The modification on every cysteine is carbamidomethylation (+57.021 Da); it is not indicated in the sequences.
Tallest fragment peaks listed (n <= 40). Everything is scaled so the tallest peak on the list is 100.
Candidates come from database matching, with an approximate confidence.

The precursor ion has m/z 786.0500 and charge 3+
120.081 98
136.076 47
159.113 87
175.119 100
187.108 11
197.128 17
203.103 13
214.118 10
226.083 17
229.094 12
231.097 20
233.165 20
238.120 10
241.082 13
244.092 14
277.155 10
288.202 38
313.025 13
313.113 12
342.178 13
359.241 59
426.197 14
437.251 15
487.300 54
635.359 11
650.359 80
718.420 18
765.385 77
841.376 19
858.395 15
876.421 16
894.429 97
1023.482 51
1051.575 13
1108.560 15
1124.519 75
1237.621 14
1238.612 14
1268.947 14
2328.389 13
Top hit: SVNESLN(deam)NLFITEEDYQALR (very low, 30%); or SVNESLNN(deam)LFITEEDYQALR (very low, 25%); or SVNESLNNLFITEEDYQALR selected as M+1 (very low, 25%); or SVN(deam)ESLNNLFITEEDYQALR (very low, 15%)
Protein's organism: Homo sapiens
Matched peaks under the best match: y(1) (175.119), y(2) (288.202), y(3) (359.241), y(4) (487.300), y(5) (650.359), y(6) (765.385), y(7) (894.429), y(8) (1023.482), y(9) (1124.519), y(10) (1237.621), b(2) (187.108), y(7)-H2O (876.421), b(8)-H2O (841.376), a(2) (159.113), int(TE-CO) (203.103), int(VN) (214.118), int(NE-H2O) (226.083), int(TE) (231.097), int(NE) (244.092), immonium F (120.081), immonium Y (136.076)

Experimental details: Species of origin: Homo sapiens. Enzymatic digestion was performed using trypsin. The data were collected using HCD fragmentation.